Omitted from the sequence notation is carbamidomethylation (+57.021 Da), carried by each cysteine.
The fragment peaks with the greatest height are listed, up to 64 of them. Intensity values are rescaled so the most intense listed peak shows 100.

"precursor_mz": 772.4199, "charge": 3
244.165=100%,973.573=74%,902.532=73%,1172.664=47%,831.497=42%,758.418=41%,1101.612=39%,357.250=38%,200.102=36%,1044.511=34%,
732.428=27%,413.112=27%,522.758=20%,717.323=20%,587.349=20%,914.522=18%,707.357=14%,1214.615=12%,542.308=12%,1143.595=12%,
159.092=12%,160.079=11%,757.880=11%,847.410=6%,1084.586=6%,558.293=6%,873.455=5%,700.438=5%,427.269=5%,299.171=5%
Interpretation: MTQDQLKQAVAQAAVDFILPK
Confidence: 99%
Could also be: none
Modifications: none
Elemental formula: C103H171N27O31S
Theoretical neutral mass: 2314.2355 Da
Error: +1.0 ppm
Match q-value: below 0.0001
Source protein: Ribose-5-phosphate isomerase A (rpiA, Q88CN0)
Observed mass: 2314.238 Da
Stretches of unproven order: M1-L6, K7-A9, D16-I18, P20-K21
Assigned peaks:
- int. QA, 200.102
- y2, 244.165
- int. QAV, 299.171
- y3, 357.250
- int. KQAV, 427.269
- b9++, 522.758
- y10-H2O++, 542.308
- b13++, 707.357
- b6, 717.323
- y6, 732.428
- y7, 831.497
- y8, 902.532
- y9, 973.573
- b9, 1044.511
- b10, 1143.595
- y11, 1172.664
- b11, 1214.615

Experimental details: The sample is from Pseudomonas putida KT2440. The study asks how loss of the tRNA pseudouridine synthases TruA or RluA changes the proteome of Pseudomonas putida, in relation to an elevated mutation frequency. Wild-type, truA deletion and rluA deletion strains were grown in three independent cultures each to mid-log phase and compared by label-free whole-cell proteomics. The sample: strain: PaW85 (KT2440 isogenic); material: whole cells; genotype: truA deletion; medium: M9 glucose + casamino acids; time: mid-log phase. Enzyme used for proteolysis: trypsin. Spectrometer: LTQ Orbitrap XL.